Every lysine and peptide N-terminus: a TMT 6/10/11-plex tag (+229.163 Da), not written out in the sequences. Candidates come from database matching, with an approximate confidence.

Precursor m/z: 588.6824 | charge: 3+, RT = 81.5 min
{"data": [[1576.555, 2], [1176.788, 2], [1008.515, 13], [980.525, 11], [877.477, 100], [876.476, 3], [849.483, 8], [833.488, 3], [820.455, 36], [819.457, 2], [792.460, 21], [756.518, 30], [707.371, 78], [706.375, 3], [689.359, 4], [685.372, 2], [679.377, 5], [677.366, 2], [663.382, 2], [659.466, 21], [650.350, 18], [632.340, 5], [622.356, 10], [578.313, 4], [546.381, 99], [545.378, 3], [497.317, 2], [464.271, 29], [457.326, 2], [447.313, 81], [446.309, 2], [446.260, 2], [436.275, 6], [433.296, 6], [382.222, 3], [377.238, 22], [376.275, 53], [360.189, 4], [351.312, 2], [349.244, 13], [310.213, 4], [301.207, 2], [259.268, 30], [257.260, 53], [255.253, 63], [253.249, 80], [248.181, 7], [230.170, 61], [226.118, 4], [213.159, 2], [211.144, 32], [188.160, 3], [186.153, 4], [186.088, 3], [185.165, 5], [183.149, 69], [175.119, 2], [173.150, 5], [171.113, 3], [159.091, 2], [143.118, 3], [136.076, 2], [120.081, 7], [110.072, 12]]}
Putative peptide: FSWGLGMPIVAK
Conf.: very strong
Error: +2.5 ppm
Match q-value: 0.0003
Protein match: 4-hydroxyphenylpyruvate dioxygenase (KIW84_020466, A0A9D5B8M1)
Position in protein: 133-144
Protein's organism: Pisum sativum
Residues whose order the peaks leave open: none
Labelled peaks: 376.275 = y1; 447.313 = y2; 546.381 = y3; 659.466 = y4; 756.518 = y5; 377.238 = b1; 464.271 = b2; 650.350 = b3; 707.371 = b4; 820.455 = b5; 877.477 = b6; 1008.515 = b7; 446.260 = b2-H2O; 632.340 = b3-H2O; 689.359 = b4-H2O; 349.244 = a1; 436.275 = a2; 622.356 = a3; 679.377 = a4; 792.460 = a5; 849.483 = a6; 980.525 = a7; 143.118 = int GL-CO; 171.113 = int GL; 183.149 = int PI-CO; 185.165 = int IV-CO; 211.144 = int PI; 213.159 = int IV; 310.213 = int PIV; 120.081 = Imm-F; 159.091 = Imm-W; 230.170 = tag ion

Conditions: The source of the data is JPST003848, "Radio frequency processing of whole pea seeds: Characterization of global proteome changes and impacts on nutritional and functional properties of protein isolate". The sample originates from Lathyrus oleraceus subsp. oleraceus. Sample details: material: seed protein isolate. Digestion enzyme: trypsin. The instrument in this experiment was Q Exactive.